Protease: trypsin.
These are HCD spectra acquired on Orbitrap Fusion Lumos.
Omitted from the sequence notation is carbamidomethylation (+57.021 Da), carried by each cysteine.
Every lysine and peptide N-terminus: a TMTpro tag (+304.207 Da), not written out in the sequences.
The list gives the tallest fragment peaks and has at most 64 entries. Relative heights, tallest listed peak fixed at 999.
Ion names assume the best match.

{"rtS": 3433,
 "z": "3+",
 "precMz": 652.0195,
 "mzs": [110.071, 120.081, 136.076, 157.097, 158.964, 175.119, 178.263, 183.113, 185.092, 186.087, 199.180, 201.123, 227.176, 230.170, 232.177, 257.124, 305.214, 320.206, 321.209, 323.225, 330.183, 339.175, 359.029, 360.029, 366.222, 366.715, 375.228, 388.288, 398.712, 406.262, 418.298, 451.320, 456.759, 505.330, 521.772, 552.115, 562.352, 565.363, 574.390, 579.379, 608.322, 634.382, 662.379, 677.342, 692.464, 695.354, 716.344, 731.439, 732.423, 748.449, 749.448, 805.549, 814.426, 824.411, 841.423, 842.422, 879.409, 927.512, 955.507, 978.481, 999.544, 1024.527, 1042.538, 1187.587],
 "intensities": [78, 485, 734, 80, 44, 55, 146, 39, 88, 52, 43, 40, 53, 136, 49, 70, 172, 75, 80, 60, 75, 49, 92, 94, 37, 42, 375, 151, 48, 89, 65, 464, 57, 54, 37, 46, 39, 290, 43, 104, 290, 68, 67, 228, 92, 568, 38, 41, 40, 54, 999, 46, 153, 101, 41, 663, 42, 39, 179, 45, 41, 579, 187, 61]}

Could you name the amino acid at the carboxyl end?
Residue: lysine (K).

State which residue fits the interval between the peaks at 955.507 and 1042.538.
Peak-to-peak difference 87.031; matches serine (S), residue mass 87.032.

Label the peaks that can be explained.
* 451.320 = y1
* 565.363 = y2
* 749.448 = y4
* 375.228 = y4^2
* 456.759 = y5^2
* 999.544 = y6
* 406.262 = b1
* 608.322 = b3
* 695.354 = b4
* 842.422 = b5
* 955.507 = b6
* 1042.538 = b7
* 634.382 = y3-H2O
* 731.439 = y4-H2O
* 732.423 = y4-NH3
* 366.222 = y4-H2O^2
* 366.715 = y4-NH3^2
* 677.342 = b4-H2O
* 824.411 = b5-H2O
* 1024.527 = b7-H2O
* 1187.587 = b8-H2O
* 814.426 = a5
* 927.512 = a6
* 157.097 = internal-PS-CO
* 183.113 = internal-LS-H2O
* 185.092 = internal-PS
* 201.123 = internal-LS
* 120.081 = imm F
* 136.076 = imm Y
* 305.214 = whole tag

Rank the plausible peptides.
TSDSFLSYPSNK
How sure: firm, 99%

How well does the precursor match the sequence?
The mass error is +1.3 ppm, as the calculated m/z is 652.0186.